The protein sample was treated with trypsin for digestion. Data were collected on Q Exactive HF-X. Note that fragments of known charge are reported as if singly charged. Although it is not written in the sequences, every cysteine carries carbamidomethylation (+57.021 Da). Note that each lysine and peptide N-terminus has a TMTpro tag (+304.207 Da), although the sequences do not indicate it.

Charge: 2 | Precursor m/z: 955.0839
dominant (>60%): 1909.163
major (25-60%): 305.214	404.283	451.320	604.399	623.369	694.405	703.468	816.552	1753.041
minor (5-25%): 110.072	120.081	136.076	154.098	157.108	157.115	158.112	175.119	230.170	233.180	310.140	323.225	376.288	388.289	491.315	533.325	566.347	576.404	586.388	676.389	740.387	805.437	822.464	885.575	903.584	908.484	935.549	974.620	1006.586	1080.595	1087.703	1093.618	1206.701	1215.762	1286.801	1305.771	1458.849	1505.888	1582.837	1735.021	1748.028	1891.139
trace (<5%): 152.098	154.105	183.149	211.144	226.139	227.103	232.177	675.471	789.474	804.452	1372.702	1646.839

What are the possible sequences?
VSLVLSALQAGN(+0.98)K, 0.99

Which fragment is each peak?
- y1, 451.320
- y2, 566.347
- y3, 623.369
- y4, 694.405
- y5, 822.464
- y6, 935.549
- y7, 1006.586
- y8, 1093.618
- y9, 1206.701
- y10, 1305.771
- y12, 1505.888
- b1, 404.283
- b2, 491.315
- b3, 604.399
- b4, 703.468
- b5, 816.552
- b6, 903.584
- b7, 974.620
- b8, 1087.703
- b9, 1215.762
- b10, 1286.801
- b12, 1458.849
- y5-NH3, 805.437
- b3-H2O, 586.388
- b6-H2O, 885.575
- a1, 376.288
- a3, 576.404
- a4, 675.471
- precursor, 1909.163
- whole tag, 305.214

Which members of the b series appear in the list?
b1, b2, b3, b4, b5, b6, b7, b8, b9, b10 and b12.